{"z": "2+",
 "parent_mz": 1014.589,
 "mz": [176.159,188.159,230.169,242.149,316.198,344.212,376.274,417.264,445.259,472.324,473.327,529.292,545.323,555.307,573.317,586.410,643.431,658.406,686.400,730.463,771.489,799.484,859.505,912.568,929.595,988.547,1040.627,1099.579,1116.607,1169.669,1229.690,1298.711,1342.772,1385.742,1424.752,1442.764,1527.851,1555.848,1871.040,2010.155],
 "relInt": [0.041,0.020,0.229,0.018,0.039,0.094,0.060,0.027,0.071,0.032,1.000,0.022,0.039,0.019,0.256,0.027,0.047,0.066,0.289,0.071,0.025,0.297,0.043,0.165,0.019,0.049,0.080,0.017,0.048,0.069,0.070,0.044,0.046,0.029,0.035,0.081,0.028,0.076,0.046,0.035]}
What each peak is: [(473.33, "y_2"), (799.48, "b_5"), (686.40, "b_4"), (573.32, "b_3"), (230.17, "tag ion"), (912.57, "b_6"), (344.21, "b_1"), (1442.76, "b_11"), (1040.63, "b_7"), (1555.85, "b_12"), (730.46, "y_5"), (445.26, "b_2"), (1229.69, "y_9"), (1169.67, "b_8"), (658.41, "a_4"), (376.27, "y_1"), (988.55, "y_7"), (1116.61, "y_8"), (643.43, "y_4"), (1342.77, "y_10"), (1298.71, "b_9"), (859.51, "y_6"), (545.32, "a_3"), (1424.75, "b_11-H2O"), (1385.74, "b_10"), (1527.85, "a_12"), (586.41, "y_3"), (417.26, "a_2"), (771.49, "a_5"), (555.31, "b_3-H2O"), (242.15, "internal-QI"), (1099.58, "y_8-NH3")]
Leading candidate: (tmt)-NTQIILQEESGIPK(tmt)
Probability: 0.99
PTMs: a TMT 6/10/11-plex tag on the N-terminus and a TMT 6/10/11-plex tag on K14
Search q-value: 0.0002
Organism: Nematostella vectensis
Order not fixed by the main ion series: none

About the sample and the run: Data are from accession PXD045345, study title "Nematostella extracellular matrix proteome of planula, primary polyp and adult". The sample comes from Nematostella vectensis. The sample: material: decellularized mesoglea (extracellular matrix). Protein digestion was performed with trypsin. The peptides were measured on Q Exactive.